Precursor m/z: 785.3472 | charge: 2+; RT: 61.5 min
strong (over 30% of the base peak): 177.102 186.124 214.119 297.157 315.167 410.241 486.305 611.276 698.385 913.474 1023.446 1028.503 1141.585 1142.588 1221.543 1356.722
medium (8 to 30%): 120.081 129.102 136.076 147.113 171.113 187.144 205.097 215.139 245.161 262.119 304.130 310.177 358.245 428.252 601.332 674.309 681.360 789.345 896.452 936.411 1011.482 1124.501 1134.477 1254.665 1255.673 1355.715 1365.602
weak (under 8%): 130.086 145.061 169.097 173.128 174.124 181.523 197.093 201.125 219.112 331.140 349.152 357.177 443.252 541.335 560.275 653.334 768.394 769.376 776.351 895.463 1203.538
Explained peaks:
| m/z | ion |
|---|---|
| 120.081 | Imm-F |
| 129.102 | y1-H2O |
| 130.086 | y1-NH3 |
| 136.076 | Imm-Y |
| 147.113 | y1 |
| 177.102 | a2 |
| 205.097 | b2 |
| 262.119 | b3 |
| 310.177 | y2 |
| 331.140 | b4-H2O |
| 349.152 | b4 |
| 560.275 | y4 |
| 611.276 | y10^2 |
| 674.309 | y5 |
| 776.351 | prec-H2O^2 |
| 789.345 | y6 |
| 936.411 | y7 |
| 1023.446 | y8 |
| 1124.501 | y9 |
| 1203.538 | y10-H2O |
| 1221.543 | y10 |
| 1365.602 | y12 |
Proposed peptide: GFGSPTSFDNSYYK (0.99)
Chemical formula: C72H96N16O24
Monoisotopic mass: 1568.6783 Da
Share of listed intensity explained: 29%
Bonds covered: 11 of 13
Protein match: L-ascorbate peroxidase (KIW84_051045, A0A9D4WNG5)
Protein positions: 246-259
Taxon: Pisum sativum
Precursor neutral mass: 1568.680 Da
Residues whose order the peaks leave open: G1-F2, S11-Y12

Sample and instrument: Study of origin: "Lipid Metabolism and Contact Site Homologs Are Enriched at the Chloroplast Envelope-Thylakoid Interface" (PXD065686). The origin of the sample is Lathyrus oleraceus. Sample conditions: material: chloroplast membrane fraction; extract: sucrose gradient membrane fraction, in-gel tryptic digest. The protease here was trypsin. Source instrument: Orbitrap Eclipse.